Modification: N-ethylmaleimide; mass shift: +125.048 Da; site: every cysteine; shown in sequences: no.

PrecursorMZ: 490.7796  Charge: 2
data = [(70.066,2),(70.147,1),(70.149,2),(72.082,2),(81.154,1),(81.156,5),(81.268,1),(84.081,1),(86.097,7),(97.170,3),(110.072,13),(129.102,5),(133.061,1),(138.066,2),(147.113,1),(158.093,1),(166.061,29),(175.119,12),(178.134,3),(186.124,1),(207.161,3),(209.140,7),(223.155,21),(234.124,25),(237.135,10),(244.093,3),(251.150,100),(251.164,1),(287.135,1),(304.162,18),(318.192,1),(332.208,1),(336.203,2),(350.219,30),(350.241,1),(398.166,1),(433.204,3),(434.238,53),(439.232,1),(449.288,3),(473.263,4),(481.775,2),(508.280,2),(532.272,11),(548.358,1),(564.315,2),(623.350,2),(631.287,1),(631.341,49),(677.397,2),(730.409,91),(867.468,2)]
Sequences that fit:
- LHVVVEER, probability 0.99
Chemical formula: C43H73N13O13; Calculated mass: 979.5451 Da; Error: -0.4 ppm; Intensity explained: 80%; Backbone bonds with an ion: 7 of 7; Species: Drosophila melanogaster; Neutral mass: 979.545 Da
Annotated peaks: 72.08 -> immonium V, 86.10 -> immonium L/I, 110.07 -> immonium H, 158.09 -> y1-NH3, 175.12 -> y1, 209.14 -> int. HV-CO, 223.16 -> a2, 237.14 -> int. HV, 251.15 -> b2, 287.14 -> y2-NH3, 304.16 -> y2, 332.21 -> b3-H2O, 336.20 -> int. HVV, 350.22 -> b3, 433.20 -> y3, 434.24 -> y7 2+, 449.29 -> b4, 481.78 -> precursor-H2O 2+, 532.27 -> y4, 548.36 -> b5, 631.34 -> y5, 677.40 -> b6, 730.41 -> y6, 867.47 -> y7

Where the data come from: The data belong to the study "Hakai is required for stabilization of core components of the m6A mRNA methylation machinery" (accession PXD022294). The sample material stems from Drosophila melanogaster. Sample details: strain: S2R+; material: cells; genotype: control knockdown (lacZ dsRNA). Peptides were produced with trypsin as the protease. Instrument: Q Exactive Plus (fragmentation by HCD).